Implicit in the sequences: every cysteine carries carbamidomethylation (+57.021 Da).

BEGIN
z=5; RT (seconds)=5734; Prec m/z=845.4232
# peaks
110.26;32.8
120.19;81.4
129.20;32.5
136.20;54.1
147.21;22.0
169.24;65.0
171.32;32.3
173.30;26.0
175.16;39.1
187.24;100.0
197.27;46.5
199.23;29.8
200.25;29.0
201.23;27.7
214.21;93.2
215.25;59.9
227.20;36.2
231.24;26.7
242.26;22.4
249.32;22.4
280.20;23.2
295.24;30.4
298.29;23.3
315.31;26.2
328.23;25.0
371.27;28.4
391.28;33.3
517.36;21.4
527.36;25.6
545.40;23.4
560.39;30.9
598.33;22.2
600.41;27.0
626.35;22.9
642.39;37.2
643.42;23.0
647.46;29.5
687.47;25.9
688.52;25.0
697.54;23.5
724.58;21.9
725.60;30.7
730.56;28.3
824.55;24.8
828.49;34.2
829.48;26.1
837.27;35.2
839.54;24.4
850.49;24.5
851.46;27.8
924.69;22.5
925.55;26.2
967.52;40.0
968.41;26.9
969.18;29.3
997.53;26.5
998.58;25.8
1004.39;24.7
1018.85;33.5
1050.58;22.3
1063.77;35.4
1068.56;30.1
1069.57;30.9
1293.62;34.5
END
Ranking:
* FM[Oxidation]AQM[Oxidation]LTHISGDKPVTILTATSGDTGAAVAHAFYGLENVR [90%]
Precursor mass error: -0.7 ppm | Neutral mass: 4222.080 Da
Peaks accounted for:
  175.16 y1 +R
  517.36 y4 +ENV
  687.47 y6 +GL
  850.49 y7 +Y
  997.53 y8 +F
  1068.56 y9 +A
  924.69 y18++
  1018.85 y20++ +TS
  295.24 b2 +FM[Oxidation]
  371.27 y3-NH3
  1050.58 y9-H2O
  110.26 Imm-H
  120.19 Imm-F
  136.20 Imm-Y

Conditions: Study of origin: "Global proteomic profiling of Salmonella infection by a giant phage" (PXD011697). Sample origin: Salmonella phage SPN3US. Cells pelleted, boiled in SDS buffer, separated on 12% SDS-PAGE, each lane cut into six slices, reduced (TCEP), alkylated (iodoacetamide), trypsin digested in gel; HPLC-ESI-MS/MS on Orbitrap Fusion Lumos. The sample: material: cells; medium: M9CA medium with glucose. Peptides were generated by digestion with trypsin. The instrument was Orbitrap Fusion Lumos. Low-resolution MS/MS; allow 0.5 m/z on fragment masses.